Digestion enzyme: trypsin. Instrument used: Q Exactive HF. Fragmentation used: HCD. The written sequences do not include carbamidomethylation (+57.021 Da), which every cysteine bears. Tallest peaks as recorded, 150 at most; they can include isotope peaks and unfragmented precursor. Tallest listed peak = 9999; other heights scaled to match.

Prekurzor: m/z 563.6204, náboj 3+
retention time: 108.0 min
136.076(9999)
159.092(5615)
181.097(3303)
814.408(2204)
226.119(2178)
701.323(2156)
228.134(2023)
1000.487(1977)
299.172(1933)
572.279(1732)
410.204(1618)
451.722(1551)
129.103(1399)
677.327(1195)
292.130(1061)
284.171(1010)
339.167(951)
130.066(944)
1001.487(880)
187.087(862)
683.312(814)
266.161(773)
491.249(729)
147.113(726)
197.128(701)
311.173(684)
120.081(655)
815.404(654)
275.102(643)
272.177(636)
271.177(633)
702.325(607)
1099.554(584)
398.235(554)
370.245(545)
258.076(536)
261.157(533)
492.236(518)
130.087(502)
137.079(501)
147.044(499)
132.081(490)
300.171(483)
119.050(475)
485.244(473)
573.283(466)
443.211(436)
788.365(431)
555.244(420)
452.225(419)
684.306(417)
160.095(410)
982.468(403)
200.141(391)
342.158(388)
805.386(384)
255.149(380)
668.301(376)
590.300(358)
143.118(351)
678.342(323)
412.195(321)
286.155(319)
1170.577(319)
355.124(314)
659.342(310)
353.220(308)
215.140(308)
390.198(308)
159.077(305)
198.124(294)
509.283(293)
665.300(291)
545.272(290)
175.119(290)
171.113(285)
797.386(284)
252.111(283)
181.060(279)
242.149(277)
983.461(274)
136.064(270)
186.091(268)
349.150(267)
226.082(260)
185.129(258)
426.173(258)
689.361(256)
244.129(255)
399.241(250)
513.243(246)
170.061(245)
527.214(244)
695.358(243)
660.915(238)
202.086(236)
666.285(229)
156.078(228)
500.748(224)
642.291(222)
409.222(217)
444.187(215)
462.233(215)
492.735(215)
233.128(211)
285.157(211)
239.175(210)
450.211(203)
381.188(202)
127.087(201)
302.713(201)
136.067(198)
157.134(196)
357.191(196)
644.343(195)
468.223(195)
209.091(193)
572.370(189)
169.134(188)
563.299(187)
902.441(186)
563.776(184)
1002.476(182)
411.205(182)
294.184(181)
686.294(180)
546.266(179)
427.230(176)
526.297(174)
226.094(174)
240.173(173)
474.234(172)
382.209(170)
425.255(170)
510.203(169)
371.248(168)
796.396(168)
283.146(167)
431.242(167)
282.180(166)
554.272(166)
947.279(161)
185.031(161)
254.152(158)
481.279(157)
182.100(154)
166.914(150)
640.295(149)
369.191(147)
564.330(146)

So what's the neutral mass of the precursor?
In daltons, 1687.839, from (m/z − 1.00728) × 3.

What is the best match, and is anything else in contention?
YQGGLAVWLESSNHK
Est. probability: 99%
Also possible: none in contention

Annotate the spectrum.
129.103 [y1-H2O] | 130.087 [y1-NH3] | 136.076 [imm Y] | 137.079 [imm Y M+1] | 143.118 [GL-CO internal] | 147.113 [y1] | 157.134 [LA-CO internal] | 159.092 [imm W] | 160.095 [imm W M+1] | 171.113 [GL internal] | 185.129 [LA internal] | 228.134 [GGL internal] | 242.149 [GLA internal] | 252.111 [NH internal] | 266.161 [y2-H2O] | 272.177 [WL-CO internal] | 275.102 [b2-NH3] | 284.171 [y2] | 286.155 [VW internal] | 292.130 [b2] | 299.172 [GGLA internal] | 300.171 [WL internal] | 342.158 [y6-H2O^2] | 349.150 [b3] | 357.191 [AVW internal] | 381.188 [y3-NH3] | 399.241 [VWL internal] | 426.173 [SSNH internal] | 468.223 [y4-NH3] | 485.244 [y4] | 492.236 [y8-NH3^2] | 492.735 [y8-NH3^2 M+1] | 500.748 [y8^2] | 554.272 [y5-H2O] | 572.279 [y5] | 573.283 [y5 M+1] | 590.300 [b6] | 683.312 [y6-H2O] | 689.361 [b7] | 701.323 [y6] | 702.325 [y6 M+1] | 796.396 [y7-H2O] | 797.386 [y7-NH3] | 814.408 [y7] | 815.404 [y7 M+1] | 982.468 [y8-H2O] | 1000.487 [y8] | 1001.487 [y8 M+1] | 1099.554 [y9]

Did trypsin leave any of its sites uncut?
None.

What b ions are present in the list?
b2, b3, b6 and b7.